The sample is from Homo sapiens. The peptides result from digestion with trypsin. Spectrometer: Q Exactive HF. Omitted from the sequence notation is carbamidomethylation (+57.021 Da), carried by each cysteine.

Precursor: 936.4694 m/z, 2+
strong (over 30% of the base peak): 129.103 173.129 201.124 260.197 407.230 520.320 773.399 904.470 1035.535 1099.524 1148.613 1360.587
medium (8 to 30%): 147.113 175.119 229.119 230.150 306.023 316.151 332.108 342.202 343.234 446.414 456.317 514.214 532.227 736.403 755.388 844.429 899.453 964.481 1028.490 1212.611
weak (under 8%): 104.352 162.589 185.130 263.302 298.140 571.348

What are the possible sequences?
TVDDTKLAEYTDLM[+15.9949]LK
Confidence in the match: 99%

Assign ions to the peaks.
129.103 (y1-H2O), 147.113 (y1), 173.129 (a2), 185.130 (int(LA)), 201.124 (b2), 229.119 (int(DL)), 230.150 (int(TK)), 260.197 (y2), 298.140 (b3-H2O), 316.151 (b3), 332.108 (int(DDT)), 343.234 (y3-CH4SO), 407.230 (y3), 456.317 (y4-CH4SO), 514.214 (b5-H2O), 520.320 (y4), 532.227 (b5), 571.348 (y5-CH4SO), 736.403 (y6), 755.388 (b7-H2O), 773.399 (b7), 844.429 (b8), 899.453 (y7), 904.470 (prec-CH4SO^2+), 1028.490 (y8), 1035.535 (y9-CH4SO), 1099.524 (y9), 1148.613 (y10-CH4SO), 1212.611 (y10)

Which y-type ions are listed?
y1, y2, y3, y4, y6, y7, y8, y9 and y10.

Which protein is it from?
Calbindin (CALB1, P05937), residues 137 to 152.

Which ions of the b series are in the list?
b2, b3, b5, b7 and b8.

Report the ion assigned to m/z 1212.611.
The m/z 1212.611 peak is y10, meaning the last 10 residues (LAEYTDLMLK), charge 1+.